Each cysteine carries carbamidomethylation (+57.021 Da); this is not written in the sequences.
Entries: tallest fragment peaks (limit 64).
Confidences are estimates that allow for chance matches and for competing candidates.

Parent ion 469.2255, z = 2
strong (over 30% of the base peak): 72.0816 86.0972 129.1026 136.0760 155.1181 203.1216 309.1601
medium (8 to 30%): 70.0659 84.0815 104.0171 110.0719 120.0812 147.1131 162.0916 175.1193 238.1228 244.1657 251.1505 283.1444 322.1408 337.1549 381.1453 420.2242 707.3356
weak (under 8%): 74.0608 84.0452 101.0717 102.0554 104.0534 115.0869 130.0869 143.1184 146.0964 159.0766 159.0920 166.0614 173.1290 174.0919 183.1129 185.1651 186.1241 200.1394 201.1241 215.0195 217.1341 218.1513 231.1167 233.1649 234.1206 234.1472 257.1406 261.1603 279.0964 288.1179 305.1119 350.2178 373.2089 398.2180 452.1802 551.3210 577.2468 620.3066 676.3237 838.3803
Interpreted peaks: {"203.1216": "a2", "72.0816": "imm V", "129.1026": "y1-H2O", "707.3356": "y6", "147.1131": "y1", "84.0815": "imm K-NH3", "420.2242": "y3", "159.0920": "imm W", "231.1167": "b2", "130.0869": "y1-NH3", "234.1472": "y2", "104.0534": "imm M", "288.1179": "SAE internal", "102.0554": "imm E", "84.0452": "imm E-H2O", "838.3803": "y7", "620.3066": "y5"}
Call: VMSAEWSK - 99%
Modified residues: none
Chemical formula: C41H64N10O13S
Calculated mass: 936.4375 Da
Explained intensity: 30%
Backbone bonds with an ion: 6 of 7
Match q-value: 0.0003

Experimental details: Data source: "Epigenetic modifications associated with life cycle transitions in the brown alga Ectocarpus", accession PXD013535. Sample source (organism): Ectocarpus siliculosus. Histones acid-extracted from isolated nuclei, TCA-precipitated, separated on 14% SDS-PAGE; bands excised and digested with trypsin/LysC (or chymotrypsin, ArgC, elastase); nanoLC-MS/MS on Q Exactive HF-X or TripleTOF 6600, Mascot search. Conditions of this sample: strain: Ec32; material: histones from isolated nuclei; extract: acid-extracted histones, SDS-PAGE gel band, protease digest. Protease for the digest: trypsin. Fragmentation by HCD; spectra measured on Q Exactive HF-X.